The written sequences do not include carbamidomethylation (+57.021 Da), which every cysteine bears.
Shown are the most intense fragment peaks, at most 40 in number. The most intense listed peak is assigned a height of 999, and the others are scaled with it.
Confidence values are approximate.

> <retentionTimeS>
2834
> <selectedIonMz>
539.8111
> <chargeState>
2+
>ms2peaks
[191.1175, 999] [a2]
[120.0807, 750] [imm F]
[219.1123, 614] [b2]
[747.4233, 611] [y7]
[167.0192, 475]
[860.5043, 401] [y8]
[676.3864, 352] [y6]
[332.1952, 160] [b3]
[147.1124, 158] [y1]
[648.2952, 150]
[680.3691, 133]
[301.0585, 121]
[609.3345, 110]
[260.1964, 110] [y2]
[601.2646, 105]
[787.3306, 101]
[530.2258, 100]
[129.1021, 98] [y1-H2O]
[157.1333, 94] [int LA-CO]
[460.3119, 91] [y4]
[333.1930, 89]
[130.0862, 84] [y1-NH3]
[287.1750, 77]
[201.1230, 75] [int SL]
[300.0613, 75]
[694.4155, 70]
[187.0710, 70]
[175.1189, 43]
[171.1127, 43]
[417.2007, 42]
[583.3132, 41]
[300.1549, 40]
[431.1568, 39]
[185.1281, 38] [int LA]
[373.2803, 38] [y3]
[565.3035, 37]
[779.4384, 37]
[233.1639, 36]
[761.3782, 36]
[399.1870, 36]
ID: AFLASESLIK
Estimated confidence: confident
Mods: none; Formula: C50H83N11O15; Monoisotopic mass: 1077.6070 Da; Precursor mass error: +0.6 ppm; Share of listed intensity explained: 69%; Backbone bonds with an ion: 7 of 9; From protein: Large ribosomal subunit protein uL1 (RPL10A, P62906); Residues: 109-118; Residues the ladder does not order: A1-F2, S5-E6

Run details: The sample was sourced from Homo sapiens. Fragmentation | HCD.